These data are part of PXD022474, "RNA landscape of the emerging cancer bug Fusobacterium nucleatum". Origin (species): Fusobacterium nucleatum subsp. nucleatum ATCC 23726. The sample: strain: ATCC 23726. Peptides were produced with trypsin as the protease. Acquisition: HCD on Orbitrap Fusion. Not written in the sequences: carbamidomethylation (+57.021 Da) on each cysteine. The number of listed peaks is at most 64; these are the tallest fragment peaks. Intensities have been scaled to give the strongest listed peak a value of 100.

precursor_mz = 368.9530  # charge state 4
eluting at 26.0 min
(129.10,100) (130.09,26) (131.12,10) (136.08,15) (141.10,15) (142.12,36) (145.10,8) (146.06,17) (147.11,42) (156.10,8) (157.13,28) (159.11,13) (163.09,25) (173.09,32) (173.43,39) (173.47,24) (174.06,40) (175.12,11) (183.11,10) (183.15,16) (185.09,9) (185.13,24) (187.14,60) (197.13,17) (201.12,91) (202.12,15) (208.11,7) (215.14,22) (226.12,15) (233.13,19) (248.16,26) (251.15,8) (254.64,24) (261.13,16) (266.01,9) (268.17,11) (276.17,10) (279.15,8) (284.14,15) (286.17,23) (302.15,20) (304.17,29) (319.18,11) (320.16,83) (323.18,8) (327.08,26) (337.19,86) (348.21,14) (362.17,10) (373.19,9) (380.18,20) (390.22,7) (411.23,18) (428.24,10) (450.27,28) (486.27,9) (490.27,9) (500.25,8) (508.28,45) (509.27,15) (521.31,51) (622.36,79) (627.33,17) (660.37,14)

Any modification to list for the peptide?
None to report.

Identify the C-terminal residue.
Lysine (K)

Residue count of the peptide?
Residues: 12.

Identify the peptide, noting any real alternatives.
DLFKNPIHPYTK, probability 99%

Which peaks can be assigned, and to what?
147.11 = y1; 248.16 = y2; 411.23 = y3; 508.28 = y4; 254.64 = y4²⁺; 323.18 = y5²⁺; 428.24 = y7²⁺; 129.10 = y1-H2O; 130.09 = y1-NH3; 490.27 = y4-H2O; 627.33 = y5-H2O; 486.27 = b4-H2O; 201.12 = a2; 348.21 = int. PIH; 362.17 = int. PYT; 136.08 = imm. Y